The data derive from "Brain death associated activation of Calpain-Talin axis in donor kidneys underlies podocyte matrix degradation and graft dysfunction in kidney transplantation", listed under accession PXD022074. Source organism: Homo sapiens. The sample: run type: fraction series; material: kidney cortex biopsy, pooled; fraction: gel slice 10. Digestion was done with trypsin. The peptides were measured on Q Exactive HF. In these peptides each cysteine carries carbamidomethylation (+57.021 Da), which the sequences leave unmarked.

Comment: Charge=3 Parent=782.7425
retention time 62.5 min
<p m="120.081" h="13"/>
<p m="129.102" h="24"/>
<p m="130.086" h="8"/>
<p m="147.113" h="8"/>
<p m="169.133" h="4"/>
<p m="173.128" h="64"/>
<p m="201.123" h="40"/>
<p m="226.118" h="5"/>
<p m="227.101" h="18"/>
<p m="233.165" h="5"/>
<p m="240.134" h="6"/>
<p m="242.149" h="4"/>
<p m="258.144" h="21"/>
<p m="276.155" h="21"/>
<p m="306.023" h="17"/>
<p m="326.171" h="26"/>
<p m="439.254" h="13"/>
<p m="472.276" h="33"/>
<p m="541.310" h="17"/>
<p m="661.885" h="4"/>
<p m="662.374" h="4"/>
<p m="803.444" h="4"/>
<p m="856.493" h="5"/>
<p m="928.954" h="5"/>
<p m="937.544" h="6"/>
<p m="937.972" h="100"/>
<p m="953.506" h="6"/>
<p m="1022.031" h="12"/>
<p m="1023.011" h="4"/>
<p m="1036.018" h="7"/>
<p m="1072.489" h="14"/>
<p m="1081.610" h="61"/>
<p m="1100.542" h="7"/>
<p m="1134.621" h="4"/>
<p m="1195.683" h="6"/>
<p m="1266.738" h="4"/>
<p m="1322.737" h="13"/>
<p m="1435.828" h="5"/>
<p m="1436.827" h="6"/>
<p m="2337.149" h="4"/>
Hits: no confident match
Observed mass: 2345.206 Da